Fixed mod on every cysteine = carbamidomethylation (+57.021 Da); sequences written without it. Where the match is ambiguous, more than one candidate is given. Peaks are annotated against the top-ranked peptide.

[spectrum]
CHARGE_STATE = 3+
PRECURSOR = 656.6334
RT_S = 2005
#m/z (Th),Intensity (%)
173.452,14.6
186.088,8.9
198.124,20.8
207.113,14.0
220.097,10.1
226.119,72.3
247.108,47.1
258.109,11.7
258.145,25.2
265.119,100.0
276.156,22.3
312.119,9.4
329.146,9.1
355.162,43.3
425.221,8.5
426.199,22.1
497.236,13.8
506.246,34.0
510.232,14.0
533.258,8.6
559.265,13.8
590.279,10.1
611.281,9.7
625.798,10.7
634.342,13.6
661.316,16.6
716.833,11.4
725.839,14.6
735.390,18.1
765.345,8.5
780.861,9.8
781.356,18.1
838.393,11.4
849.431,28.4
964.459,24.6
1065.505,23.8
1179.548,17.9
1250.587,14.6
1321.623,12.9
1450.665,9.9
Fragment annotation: {"265.119": "a2", "226.119": "internal PQ", "355.162": "internal PQE", "506.246": "y4", "849.431": "y7", "258.145": "y2-H2O", "964.459": "y8", "1065.505": "y9", "276.156": "y2", "426.199": "internal PQEA", "198.124": "internal PQ-CO", "735.390": "y6", "781.356": "y14-NH3(2+)", "1179.548": "y10", "661.316": "y12(2+)", "1250.587": "y11", "725.839": "y13(2+)", "497.236": "internal PQEAA", "559.265": "y15(3+)", "634.342": "y5", "1321.623": "y12", "258.109": "internal QE", "838.393": "y15(2+)", "716.833": "y13-H2O(2+)", "625.798": "y11(2+)", "590.279": "y10(2+)", "1450.665": "y13", "780.861": "y14-H2O(2+)", "611.281": "internal PQEAAN", "329.146": "internal QEA", "186.088": "internal AN", "533.258": "y9(2+)", "425.221": "y7(2+)"}
Leading candidate: EYPQEAANTDNTKTEEK
Match confidence: very strong, 99%
Alternative assignments: none close
Mods: none | Elemental formula: C81H126N22O35 | Cleavages seen: 12 of 16 | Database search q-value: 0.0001 | Protein: Lipoprotein (HMPREF0397_0449, D5RB64) | Position in protein: 178-194 | Order taken from the database: E1-Y2, P3-Q4, T14-E15, E16-K17

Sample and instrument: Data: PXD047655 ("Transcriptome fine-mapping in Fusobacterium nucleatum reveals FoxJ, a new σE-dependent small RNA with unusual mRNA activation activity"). Organism of origin: Fusobacterium nucleatum subsp. nucleatum ATCC 23726. Sample details: strain: ATCC 23726; material: cells; genome: NZ_CP028109.1. The digestion used trypsin. Acquisition details: instrument Orbitrap Fusion, fragmentation HCD.